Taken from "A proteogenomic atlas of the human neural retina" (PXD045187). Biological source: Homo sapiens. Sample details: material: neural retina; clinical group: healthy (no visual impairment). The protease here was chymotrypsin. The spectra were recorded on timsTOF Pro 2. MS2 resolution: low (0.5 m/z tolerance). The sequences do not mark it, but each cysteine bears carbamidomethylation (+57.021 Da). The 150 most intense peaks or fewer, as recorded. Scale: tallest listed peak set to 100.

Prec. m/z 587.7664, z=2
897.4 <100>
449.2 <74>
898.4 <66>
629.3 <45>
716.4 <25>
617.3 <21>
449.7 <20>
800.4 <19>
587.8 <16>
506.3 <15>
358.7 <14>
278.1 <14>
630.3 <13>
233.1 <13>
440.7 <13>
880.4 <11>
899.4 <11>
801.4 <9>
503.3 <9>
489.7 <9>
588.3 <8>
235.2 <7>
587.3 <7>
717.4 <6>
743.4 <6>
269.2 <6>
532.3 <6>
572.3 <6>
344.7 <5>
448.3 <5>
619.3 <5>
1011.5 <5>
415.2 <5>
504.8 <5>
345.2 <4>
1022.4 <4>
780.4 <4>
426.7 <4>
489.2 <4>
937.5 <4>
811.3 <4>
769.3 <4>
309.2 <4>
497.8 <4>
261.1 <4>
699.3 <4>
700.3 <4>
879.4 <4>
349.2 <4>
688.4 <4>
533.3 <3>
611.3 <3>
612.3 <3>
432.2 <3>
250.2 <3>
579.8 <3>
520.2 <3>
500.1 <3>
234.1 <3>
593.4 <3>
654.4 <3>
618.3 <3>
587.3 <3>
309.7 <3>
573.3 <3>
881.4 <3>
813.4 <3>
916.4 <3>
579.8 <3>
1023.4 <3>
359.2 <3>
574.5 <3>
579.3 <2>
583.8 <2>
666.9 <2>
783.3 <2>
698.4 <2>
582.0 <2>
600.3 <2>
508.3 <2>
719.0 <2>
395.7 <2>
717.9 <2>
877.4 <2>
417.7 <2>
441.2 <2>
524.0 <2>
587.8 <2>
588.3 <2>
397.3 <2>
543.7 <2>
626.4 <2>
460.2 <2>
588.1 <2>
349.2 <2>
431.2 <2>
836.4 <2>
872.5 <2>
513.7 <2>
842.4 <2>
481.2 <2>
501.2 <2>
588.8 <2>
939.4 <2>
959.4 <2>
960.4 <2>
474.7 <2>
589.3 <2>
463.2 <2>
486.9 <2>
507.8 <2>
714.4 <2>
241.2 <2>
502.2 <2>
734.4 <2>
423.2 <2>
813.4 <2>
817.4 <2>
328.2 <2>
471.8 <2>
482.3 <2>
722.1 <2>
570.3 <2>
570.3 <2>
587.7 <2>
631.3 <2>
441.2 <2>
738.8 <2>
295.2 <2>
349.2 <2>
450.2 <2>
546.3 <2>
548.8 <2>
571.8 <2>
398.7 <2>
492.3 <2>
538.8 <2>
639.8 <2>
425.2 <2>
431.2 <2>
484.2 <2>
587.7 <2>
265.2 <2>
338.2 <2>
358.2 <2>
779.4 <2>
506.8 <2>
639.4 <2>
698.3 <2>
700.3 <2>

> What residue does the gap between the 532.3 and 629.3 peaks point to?
Spacing 97.0 -> proline (P), residue mass 97.1.

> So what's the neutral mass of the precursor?
Mass (neutral) 1173.518 Da, computed as (m/z − 1.00728) × 2.

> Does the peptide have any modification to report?
No, nothing to report.

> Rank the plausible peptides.
YNPGNPHNVY [0.99]

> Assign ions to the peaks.
532.3 (y4), 629.3 (y5 +P), 743.4 (y6 +N), 800.4 (y7 +G), 897.4 (y8 +P), 449.2 (y8++), 1011.5 (y9 +N), 506.3 (y9++), 278.1 (b2 +YN), 432.2 (b4 +PG), 780.4 (b7 +NPH), 612.3 (y5-NH3), 783.3 (y7-NH3), 880.4 (y8-NH3), 261.1 (b2-NH3), 415.2 (b4-NH3), 877.4 (b8-NH3), 250.2 (a2), 630.3 (y5 isotope), 801.4 (y7 isotope), 881.4 (y8-NH3 isotope), 898.4 (y8 isotope)

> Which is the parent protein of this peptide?
WW domain-binding protein 2 (WBP2, Q969T9), residues 232 to 241.